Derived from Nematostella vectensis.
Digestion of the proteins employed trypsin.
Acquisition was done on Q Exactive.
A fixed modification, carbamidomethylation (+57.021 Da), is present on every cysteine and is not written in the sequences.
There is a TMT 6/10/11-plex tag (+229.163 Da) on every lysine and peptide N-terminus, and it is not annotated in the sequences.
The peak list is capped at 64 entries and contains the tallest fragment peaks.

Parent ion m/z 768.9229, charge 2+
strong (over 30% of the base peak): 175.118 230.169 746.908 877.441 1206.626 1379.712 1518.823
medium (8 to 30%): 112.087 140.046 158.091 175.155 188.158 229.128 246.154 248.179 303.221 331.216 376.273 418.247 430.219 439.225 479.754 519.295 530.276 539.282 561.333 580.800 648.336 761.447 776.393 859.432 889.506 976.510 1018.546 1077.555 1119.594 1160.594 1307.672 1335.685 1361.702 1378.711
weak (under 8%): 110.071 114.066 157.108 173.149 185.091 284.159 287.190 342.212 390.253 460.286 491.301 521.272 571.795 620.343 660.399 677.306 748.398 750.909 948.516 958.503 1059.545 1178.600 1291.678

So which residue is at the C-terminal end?
Residue: arginine (R).

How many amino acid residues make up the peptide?
It contains 12 residues.

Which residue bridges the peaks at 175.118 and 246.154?
The observed gap, 71.036, agrees with the residue mass of alanine (A), 71.037.

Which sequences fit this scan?
TSTEQTVTTLAR (99%)

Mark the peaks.
Imm-R-NH3 at 112.087, y1-H2O at 157.108, y1-NH3 at 158.091, y1 at 175.118, y2-NH3 at 229.128, cleaved tag at 230.169, y2 at 246.154, a1 at 303.221, b1 at 331.216, y3-NH3 at 342.212, a2 at 390.253, b2 at 418.247, y4 at 460.286, a3 at 491.301, b3 at 519.295, y5 at 561.333, a4 at 620.343, b4 at 648.336, y6 at 660.399, a5 at 748.398, y7 at 761.447, b5 at 776.393, b6-H2O at 859.432, b6 at 877.441, y8 at 889.506, a7 at 948.516, b7-H2O at 958.503, b7 at 976.510, y9 at 1018.546, b8-H2O at 1059.545, b8 at 1077.555, y10 at 1119.594, b9-H2O at 1160.594, b9 at 1178.600, y11 at 1206.626, b10 at 1291.678

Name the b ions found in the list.
b1, b2, b3, b4, b5, b6, b7, b8, b9 and b10.

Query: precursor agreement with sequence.
The expected m/z is 768.9252, making the error -3.0 ppm.